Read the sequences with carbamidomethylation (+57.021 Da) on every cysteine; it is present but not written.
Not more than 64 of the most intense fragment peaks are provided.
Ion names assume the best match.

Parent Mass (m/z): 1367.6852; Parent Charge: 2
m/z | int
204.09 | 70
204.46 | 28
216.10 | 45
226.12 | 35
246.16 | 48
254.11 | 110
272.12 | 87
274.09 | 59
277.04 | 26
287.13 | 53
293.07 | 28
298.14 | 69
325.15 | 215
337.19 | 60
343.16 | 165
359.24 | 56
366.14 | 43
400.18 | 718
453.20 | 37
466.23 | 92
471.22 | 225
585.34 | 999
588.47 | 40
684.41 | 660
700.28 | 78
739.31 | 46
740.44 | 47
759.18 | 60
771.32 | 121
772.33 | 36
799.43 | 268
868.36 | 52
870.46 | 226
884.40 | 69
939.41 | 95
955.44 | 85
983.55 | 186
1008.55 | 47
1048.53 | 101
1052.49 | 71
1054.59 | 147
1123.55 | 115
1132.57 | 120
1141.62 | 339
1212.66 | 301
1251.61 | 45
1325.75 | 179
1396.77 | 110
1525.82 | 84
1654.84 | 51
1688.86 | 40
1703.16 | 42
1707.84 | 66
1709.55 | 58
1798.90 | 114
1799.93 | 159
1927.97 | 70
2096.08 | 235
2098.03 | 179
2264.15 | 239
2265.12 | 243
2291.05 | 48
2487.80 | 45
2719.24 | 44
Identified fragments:
ion	m/z
y2+ +AR	246.16
y3+ +L	359.24
y5+ +PE	585.34
y6+ +V	684.41
y7+ +D	799.43
y8+ +A	870.46
y9+ +L	983.55
y10+ +A	1054.59
y11+ +S	1141.62
y12+ +A	1212.66
y13+ +L	1325.75
y14+ +A	1396.77
y15+ +E	1525.82
y16+ +E	1654.84
y18+ +GS	1798.90
y19+ +E	1927.97
y21+ +PA	2096.08
y21++	1048.53
y23+ +PA	2264.15
y23++	1132.57
b3+ +(ac)-AAS	272.12
b4+ +A	343.16
b5+ +G	400.18
b6+ +A	471.22
y23-H2O++	1123.55
b3-H2O+	254.11
b4-H2O+	325.15
b6-H2O+	453.20
internal-SAG	216.10
internal-GAP	226.12
internal-ASAG	287.13
internal-PAE	298.14
internal-APAP	337.19
internal-PAPAE	466.23
Assignment: (ac)-AASAGAPAPAEGSEEALASALADVPELAR, confident, 99%
Molecular formula: C116H188N32O44; Mass error: +3.7 ppm; Intensity explained: 76%; Backbone bonds with an ion: 21 of 28; Order taken from the database: A1-S3, P7-A8, P9-A10, G12-S13, P25-E26, A28-R29

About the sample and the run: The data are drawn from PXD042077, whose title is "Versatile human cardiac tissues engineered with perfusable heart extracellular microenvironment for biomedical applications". The biological material was derived from Sus scrofa domesticus. Experimental condition: material: decellularized heart extracellular matrix hydrogel. The digesting enzyme was trypsin. Fragmentation: HCD; instrument: Q Exactive HF.